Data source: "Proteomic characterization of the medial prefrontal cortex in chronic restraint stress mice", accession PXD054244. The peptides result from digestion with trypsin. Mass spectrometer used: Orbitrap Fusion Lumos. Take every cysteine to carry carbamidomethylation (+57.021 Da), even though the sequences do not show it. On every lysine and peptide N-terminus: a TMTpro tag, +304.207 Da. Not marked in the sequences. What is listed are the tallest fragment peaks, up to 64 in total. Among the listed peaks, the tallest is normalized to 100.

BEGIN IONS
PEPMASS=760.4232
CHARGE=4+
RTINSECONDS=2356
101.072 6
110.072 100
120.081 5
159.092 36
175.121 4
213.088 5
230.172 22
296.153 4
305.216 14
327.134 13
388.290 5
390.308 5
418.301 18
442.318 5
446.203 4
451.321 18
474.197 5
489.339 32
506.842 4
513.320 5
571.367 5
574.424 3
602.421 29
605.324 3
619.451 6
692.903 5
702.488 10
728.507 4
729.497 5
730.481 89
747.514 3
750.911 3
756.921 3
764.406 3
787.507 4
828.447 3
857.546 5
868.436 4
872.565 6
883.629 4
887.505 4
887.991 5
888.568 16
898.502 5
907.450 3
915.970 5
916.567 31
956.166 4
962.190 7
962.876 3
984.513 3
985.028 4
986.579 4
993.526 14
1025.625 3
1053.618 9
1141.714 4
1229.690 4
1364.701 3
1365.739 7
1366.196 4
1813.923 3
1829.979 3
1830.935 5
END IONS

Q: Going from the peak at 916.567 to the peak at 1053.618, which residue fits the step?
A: Taking the difference yields 137.051, in agreement with histidine (H), residue mass 137.059.

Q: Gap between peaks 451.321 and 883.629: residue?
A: Delta = 432.308; match: lysine (K) with a TMTpro tag (residue mass 432.302).

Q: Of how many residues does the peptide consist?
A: The peptide is 17 residues long.

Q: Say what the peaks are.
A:
- 101.07: Imm-Q
- 110.07: Imm-H
- 120.08: Imm-F
- 159.09: Imm-W
- 213.09: internal-PD
- 305.22: tag ion
- 327.13: internal-PDN
- 390.31: a1
- 418.30: b1
- 442.32: y2²⁺
- 451.32: y1
- 474.20: internal-PDNF
- 489.34: b2
- 506.84: y3²⁺
- 571.37: y4²⁺
- 574.42: a3
- 602.42: b3
- 692.90: y6²⁺
- 702.49: a4
- 730.48: b4
- 756.92: y7²⁺
- 883.63: y2
- 887.51: y9²⁺
- 888.57: a5
- 916.57: b5
- 984.51: y11-H2O²⁺
- 985.03: y11-NH3²⁺
- 993.53: y11²⁺
- 1025.63: a6
- 1053.62: b6
- 1141.71: y4

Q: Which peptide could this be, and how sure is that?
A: LALQWHPDNFQNEEEKK
Conf.: 0.99

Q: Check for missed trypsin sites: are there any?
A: 1, located after K16.

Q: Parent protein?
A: DnaJ homolog subfamily C member 3 (Dnajc3, Q91YW3), residues 417 to 433.